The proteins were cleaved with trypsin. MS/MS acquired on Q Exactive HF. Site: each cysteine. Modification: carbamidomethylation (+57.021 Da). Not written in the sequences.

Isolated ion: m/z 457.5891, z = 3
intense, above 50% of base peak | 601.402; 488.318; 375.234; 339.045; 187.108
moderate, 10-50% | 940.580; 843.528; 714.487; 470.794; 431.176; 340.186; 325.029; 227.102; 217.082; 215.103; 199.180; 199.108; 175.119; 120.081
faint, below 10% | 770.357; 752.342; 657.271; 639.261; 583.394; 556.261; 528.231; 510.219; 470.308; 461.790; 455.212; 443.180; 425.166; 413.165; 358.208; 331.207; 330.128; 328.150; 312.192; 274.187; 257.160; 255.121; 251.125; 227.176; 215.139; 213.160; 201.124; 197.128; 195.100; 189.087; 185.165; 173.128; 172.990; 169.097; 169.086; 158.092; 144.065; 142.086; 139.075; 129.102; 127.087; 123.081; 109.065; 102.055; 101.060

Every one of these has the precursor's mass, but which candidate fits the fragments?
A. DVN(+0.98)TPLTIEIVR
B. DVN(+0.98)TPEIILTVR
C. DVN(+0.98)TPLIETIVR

Option B, DVN(+0.98)TPEIILTVR. Compare the matched b and y ions: 9 for A, 15 for B and 10 for C.

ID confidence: 99%
Explained peaks:
- 488.32: y4
- 187.11: a2
- 601.40: y5
- 375.23: y3
- 227.10: int(PE)
- 175.12: y1
- 431.18: b4
- 714.49: y6
- 340.19: int(PEI)
- 215.10: b2
- 199.11: int(TP)
- 199.18: int(II-CO)
- 217.08: int(N(+0.98)T)
- 843.53: y7
- 470.79: y8²⁺
- 940.58: y8
- 274.19: y2
- 657.27: b6
- 189.09: int(N(+0.98)T-CO)
- 330.13: b3
- 227.18: int(II)
- 257.16: y2-NH3
- 770.36: b7
- 639.26: b6-H2O
- 443.18: int(N(+0.98)TPE)
- 470.31: y4-H2O
- 752.34: b7-H2O
- 201.12: int(TV)
- 173.13: int(TV-CO)
- 102.06: E immonium
- 358.21: y3-NH3
- 583.39: y5-H2O
- 413.17: b4-H2O
- 158.09: y1-NH3
- 328.15: int(TPE)
- 461.79: y8-H2O²⁺
- 528.23: b5
- 215.14: int(LT)
- 510.22: b5-H2O
- 197.13: int(LT-H2O)